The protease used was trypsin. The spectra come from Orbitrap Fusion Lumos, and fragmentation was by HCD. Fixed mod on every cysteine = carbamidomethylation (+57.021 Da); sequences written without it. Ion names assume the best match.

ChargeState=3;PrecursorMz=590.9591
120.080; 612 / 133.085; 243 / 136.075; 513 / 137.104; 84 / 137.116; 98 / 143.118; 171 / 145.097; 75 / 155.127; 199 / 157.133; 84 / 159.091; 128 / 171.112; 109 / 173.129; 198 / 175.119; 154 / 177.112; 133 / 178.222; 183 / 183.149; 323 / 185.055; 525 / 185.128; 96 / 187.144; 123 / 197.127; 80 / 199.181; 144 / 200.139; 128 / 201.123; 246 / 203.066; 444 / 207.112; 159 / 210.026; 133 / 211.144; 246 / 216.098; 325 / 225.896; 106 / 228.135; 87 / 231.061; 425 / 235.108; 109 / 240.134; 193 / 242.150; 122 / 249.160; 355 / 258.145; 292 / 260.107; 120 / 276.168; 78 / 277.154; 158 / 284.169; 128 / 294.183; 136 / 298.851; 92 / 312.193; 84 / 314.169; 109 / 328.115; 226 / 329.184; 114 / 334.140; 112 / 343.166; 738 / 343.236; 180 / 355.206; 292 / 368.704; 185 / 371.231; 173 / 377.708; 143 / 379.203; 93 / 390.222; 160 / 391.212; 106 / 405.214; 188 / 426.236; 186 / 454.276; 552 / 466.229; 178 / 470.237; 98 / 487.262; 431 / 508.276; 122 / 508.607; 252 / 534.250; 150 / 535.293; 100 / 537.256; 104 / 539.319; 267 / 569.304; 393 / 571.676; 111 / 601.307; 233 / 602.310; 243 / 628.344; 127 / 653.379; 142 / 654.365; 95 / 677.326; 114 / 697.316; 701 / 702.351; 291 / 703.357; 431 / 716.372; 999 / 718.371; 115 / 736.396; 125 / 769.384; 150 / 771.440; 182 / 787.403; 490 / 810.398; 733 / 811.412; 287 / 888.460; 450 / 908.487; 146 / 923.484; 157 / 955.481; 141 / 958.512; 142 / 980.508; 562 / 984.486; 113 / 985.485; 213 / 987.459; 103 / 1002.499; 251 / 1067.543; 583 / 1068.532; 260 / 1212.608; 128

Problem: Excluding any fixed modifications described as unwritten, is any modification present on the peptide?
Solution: The answer is yes: a heavy SILAC label on K16.

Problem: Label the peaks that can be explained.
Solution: 120.080 is Imm-F, 137.116 is y1-H2O, 155.127 is y1, 203.066 is a2, 231.061 is b2, 284.169 is y2, 294.183 is int. PLT-H2O, 312.193 is int. PLT, 328.115 is b3, 329.184 is int. LTN, 334.140 is int. AFD, 355.206 is y3, 426.236 is int. PLTN, 454.276 is y4, 539.319 is int. PLTNL, 569.304 is y5, 716.372 is y6, 769.384 is b7, 787.403 is y7, 888.460 is y8, 984.486 is y9-H2O, 985.485 is y9-NH3, 1002.499 is y9, 1212.608 is y11-NH3

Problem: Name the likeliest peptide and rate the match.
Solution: DDPLTNLNTAFDVAEK[Label:13C(6)15N(2)]
Confidence in the match: very strong, 99%

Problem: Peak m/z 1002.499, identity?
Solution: m/z 1002.499 is y9: the last 9 residues (NTAFDVAEK), charge 1+.

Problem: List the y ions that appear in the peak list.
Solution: y1, y2, y3, y4, y5, y6, y7, y8 and y9.